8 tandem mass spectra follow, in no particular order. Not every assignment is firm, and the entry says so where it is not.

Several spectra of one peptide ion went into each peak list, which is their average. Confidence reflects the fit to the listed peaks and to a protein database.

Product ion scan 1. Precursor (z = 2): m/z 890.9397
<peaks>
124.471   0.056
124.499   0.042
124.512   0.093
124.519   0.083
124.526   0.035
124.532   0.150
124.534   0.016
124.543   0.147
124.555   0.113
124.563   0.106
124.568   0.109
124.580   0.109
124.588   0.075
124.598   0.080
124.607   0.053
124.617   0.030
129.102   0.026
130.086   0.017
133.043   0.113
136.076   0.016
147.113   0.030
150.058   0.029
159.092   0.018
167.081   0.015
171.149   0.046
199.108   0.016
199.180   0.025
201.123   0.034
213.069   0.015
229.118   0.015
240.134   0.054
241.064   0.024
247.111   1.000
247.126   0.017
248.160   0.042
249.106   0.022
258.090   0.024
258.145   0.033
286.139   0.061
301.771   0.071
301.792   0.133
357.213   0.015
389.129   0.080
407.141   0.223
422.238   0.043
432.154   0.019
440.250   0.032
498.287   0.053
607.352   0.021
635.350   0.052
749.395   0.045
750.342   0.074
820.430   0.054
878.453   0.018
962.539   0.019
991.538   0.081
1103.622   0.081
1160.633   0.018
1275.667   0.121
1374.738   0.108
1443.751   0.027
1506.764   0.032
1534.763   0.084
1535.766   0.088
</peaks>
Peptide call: LDGVLHNAGLLGDVC(+57.02)PM
Conf.: 99%
Competing matches: none in contention
Explained peaks: 133.04 = C(cam) immonium, 150.06 = y1, 201.12 = a2, 229.12 = b2, 247.11 = y2, 258.09 = int. C(+57.02)P, 258.15 = a3, 286.14 = b3, 389.13 = y3-H2O, 407.14 = y3, 432.15 = int. GDVC(+57.02), 498.29 = b5, 607.35 = a6, 635.35 = b6, 749.40 = b7, 820.43 = b8, 1103.62 = b11, 1160.63 = b12, 1275.67 = b13, 1374.74 = b14, 1506.76 = a15, 1534.76 = b15, 1535.77 = b15 isotope

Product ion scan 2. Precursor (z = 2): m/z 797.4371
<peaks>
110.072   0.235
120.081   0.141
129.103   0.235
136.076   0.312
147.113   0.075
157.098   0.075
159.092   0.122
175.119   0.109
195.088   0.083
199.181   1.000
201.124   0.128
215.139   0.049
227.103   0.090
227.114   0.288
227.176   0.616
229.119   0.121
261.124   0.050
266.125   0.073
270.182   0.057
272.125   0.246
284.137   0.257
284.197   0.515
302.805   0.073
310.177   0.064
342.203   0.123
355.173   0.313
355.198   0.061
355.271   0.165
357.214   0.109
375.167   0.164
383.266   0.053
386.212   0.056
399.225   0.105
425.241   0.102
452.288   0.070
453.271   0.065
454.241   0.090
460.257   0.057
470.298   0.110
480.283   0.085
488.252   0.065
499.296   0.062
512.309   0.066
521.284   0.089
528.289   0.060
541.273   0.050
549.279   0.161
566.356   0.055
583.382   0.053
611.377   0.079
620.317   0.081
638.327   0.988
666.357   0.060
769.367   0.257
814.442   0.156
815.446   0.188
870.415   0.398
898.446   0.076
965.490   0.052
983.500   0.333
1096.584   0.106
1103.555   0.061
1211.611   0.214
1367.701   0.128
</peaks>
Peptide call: LIGVDILTMPSVAGHA
Conf.: 99%
Competing matches: none in contention
Explained peaks: 110.07 = H immonium, 129.10 = int. GV-CO, 157.10 = int. GV, 195.09 = int. GH, 199.18 = a2, 201.12 = int. DI-CO, 215.14 = int. LT, 227.11 = y2, 227.18 = b2, 229.12 = int. DI, 266.13 = y3-H2O, 270.18 = int. IGV, 272.13 = int. GVD, 284.14 = y3, 284.20 = b3, 342.20 = int. DIL, 355.17 = y4, 355.20 = int. PSVA, 355.27 = a4, 383.27 = b4, 454.24 = y5, 480.28 = b5-H2O, 541.27 = y6, 549.28 = int. PSVAGH, 583.38 = a6, 611.38 = b6, 620.32 = y7-H2O, 638.33 = y7, 769.37 = y8, 870.42 = y9, 965.49 = y10-H2O, 983.50 = y10, 1096.58 = y11, 1211.61 = y12, 1367.70 = y14

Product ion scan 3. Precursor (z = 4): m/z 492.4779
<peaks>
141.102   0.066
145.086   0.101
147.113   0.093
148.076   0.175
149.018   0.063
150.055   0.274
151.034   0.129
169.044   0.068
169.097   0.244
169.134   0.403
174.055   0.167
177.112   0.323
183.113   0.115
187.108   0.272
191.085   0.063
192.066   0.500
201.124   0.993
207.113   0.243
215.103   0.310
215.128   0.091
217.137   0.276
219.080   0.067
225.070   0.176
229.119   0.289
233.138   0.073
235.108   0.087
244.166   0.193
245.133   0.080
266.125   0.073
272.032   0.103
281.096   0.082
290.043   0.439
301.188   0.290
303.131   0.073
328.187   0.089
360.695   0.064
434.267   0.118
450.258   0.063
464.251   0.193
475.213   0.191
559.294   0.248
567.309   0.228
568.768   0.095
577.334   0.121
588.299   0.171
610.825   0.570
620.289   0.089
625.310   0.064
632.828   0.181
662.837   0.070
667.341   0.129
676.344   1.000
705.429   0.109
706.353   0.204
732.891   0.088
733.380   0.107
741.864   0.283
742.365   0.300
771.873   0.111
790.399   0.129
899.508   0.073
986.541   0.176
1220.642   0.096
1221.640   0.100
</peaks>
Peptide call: KVDLMS(+79.97)FS(+79.97)GHKIYGPK
Conf.: 90%
Competing matches: none in contention
Explained peaks: 147.11 = y1, 244.17 = y2, 301.19 = y3, 450.26 = y8++, 464.25 = y4, 577.33 = y5, 705.43 = y6, 899.51 = y8

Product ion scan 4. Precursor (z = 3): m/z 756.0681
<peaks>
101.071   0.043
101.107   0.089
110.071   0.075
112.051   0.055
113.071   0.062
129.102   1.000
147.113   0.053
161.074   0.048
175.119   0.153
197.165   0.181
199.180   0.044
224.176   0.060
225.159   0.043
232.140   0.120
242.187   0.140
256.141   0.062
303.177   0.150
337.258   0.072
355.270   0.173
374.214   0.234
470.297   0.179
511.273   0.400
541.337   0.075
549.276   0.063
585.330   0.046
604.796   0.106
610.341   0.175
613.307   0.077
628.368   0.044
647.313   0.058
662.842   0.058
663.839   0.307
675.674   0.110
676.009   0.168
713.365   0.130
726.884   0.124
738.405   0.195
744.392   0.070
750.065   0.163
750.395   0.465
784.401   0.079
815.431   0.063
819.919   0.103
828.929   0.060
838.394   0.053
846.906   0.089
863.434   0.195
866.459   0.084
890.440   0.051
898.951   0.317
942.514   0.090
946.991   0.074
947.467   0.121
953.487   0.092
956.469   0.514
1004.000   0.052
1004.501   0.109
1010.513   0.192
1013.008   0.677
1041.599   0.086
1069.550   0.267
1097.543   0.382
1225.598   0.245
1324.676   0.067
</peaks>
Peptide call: KLIDASADKVQSGSQQVHAAGR
Conf.: 99%
Competing matches: none in contention
Explained peaks: 101.07 = Q immonium, 101.11 = a1, 110.07 = H immonium, 175.12 = y1, 224.18 = b2-H2O, 225.16 = b2-NH3, 232.14 = y2, 242.19 = b2, 256.14 = y5++, 303.18 = y3, 337.26 = b3-H2O, 355.27 = b3, 374.21 = y4, 470.30 = b4, 511.27 = y5, 541.34 = b5, 549.28 = y11++, 585.33 = b11++, 604.80 = y12-NH3++, 610.34 = y6, 613.31 = y12++, 628.37 = b6, 662.84 = y13++, 675.67 = y20+++, 676.01 = y20+++ isotope, 713.37 = y21+++, 726.88 = y14++, 738.41 = y7, 750.07 = parent-H2O+++, 750.40 = parent-NH3+++, 784.40 = y15++, 819.92 = y16++, 828.93 = b16++, 863.43 = y17++, 866.46 = y8, 890.44 = y18-NH3++, 898.95 = y18++, 946.99 = b18++, 947.47 = y19-H2O++, 953.49 = y9, 956.47 = y19++, 1004.00 = y20-H2O++, 1004.50 = y20-NH3++, 1010.51 = y10, 1013.01 = y20++, 1041.60 = b10, 1069.55 = y21++, 1097.54 = y11, 1225.60 = y12, 1324.68 = y13

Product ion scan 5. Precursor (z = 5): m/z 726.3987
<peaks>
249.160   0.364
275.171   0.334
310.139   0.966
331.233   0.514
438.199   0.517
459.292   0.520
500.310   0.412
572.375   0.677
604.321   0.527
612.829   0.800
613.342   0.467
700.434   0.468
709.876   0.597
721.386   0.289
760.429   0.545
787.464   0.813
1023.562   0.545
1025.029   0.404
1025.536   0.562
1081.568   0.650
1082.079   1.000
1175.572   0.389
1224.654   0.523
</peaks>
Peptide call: LKPLELTQTHWVTLHN(+0.98)IHQLPPDQSQIQLAK
Conf.: 60%
Competing matches: another sequence or form (40%)
Explained peaks: 310.14 = int. PPD, 331.23 = y3, 438.20 = int. PPDQ, 459.29 = y4, 572.38 = y5, 604.32 = y11-NH3++, 612.83 = y11++, 700.43 = y6, 787.46 = y7, 1082.08 = b18++, 1224.65 = y11

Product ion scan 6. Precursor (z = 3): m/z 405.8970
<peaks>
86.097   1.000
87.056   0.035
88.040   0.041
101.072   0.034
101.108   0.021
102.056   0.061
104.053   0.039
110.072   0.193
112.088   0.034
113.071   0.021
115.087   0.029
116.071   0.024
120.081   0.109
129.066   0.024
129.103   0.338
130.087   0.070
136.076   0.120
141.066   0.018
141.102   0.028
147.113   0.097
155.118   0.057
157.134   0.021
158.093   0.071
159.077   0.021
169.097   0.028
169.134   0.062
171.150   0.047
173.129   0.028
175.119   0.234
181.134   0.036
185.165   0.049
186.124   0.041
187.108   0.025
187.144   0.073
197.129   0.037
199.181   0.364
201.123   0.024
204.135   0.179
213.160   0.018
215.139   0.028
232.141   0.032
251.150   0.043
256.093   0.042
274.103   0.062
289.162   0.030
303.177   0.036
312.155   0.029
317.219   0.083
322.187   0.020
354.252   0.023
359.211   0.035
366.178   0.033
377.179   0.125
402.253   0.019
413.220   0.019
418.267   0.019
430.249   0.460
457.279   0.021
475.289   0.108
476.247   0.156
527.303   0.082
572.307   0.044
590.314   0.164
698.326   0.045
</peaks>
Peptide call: KMVAPVDGTIGK
Conf.: 99%
Competing matches: none in contention
Explained peaks: 86.10 = L/I immonium, 88.04 = D immonium, 101.11 = a1, 104.05 = M immonium, 129.10 = y1-H2O, 130.09 = y1-NH3, 141.07 = int. GT-H2O, 141.10 = int. AP-CO, 147.11 = y1, 159.08 = int. GT, 169.10 = int. AP, 169.13 = int. PV-CO, 186.12 = y2-H2O, 187.11 = y2-NH3, 187.14 = int. TI-CO, 197.13 = int. PV, 201.12 = y4-NH3++, 204.14 = y2, 215.14 = int. TI, 256.09 = int. DGT-H2O, 274.10 = int. DGT, 312.16 = int. PVD, 317.22 = y3, 359.21 = b3, 402.25 = a4, 413.22 = b4-NH3, 418.27 = y4, 430.25 = b4, 457.28 = y5-H2O, 475.29 = y5, 527.30 = b5, 572.31 = y6-H2O, 590.31 = y6

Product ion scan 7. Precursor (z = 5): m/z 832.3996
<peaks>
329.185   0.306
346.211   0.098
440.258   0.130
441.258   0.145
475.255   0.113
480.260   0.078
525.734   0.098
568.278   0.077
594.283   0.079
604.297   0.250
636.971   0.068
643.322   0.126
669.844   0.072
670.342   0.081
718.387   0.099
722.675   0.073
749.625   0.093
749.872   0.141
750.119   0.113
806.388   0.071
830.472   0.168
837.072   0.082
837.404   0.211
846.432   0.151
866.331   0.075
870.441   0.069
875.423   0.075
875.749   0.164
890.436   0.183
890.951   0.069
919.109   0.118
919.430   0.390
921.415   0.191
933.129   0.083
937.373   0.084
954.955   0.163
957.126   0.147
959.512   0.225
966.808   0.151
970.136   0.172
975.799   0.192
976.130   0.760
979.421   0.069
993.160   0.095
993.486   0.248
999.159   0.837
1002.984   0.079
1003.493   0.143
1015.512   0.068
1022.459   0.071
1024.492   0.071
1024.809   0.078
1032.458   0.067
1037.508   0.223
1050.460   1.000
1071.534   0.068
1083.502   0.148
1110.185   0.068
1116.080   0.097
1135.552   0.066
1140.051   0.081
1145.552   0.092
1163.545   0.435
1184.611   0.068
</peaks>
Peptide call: LASAHYYDELPTEGNEHGQAFRDVQLEQELLEEAQK
Conf.: 90%
Competing matches: none in contention
Explained peaks: 329.19 = y3-NH3, 346.21 = y3, 475.26 = y4, 480.26 = b5, 525.73 = b9++, 604.30 = y5, 643.32 = b6, 806.39 = b7, 830.47 = y7, 921.42 = b8, 933.13 = y24+++, 959.51 = y8, 966.81 = y25+++, 999.16 = y26+++, 1022.46 = a9, 1024.49 = b27+++, 1024.81 = b27+++ isotope, 1032.46 = b9-H2O, 1050.46 = b9, 1110.19 = b29+++, 1116.08 = y19++, 1135.55 = a10, 1163.55 = b10, 1184.61 = y20++

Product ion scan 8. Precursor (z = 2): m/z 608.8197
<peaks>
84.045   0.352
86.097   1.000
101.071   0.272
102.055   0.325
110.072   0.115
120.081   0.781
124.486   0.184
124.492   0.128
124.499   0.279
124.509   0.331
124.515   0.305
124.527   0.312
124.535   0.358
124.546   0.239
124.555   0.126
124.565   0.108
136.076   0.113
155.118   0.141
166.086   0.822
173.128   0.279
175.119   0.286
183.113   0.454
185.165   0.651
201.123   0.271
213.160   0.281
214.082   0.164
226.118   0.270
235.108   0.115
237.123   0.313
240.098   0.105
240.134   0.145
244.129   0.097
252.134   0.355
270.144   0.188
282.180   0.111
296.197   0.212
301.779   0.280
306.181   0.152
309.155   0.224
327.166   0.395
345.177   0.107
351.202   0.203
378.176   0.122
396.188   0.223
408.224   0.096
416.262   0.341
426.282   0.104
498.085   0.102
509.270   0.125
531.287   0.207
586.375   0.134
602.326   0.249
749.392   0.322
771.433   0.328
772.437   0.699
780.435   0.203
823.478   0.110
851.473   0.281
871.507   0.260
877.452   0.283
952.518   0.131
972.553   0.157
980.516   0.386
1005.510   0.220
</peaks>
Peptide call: LGVRPEQAEAF
Conf.: 99%
Competing matches: none in contention
Explained peaks: 84.05 = E-H2O immonium, 86.10 = L/I immonium, 101.07 = Q immonium, 102.06 = E immonium, 120.08 = F immonium, 166.09 = y1, 237.12 = y2, 426.28 = b4, 780.44 = b7, 823.48 = a8, 851.47 = b8, 952.52 = a9, 980.52 = b9

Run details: The sample derives from Escherichia coli. The peptide ions were fragmented by HCD.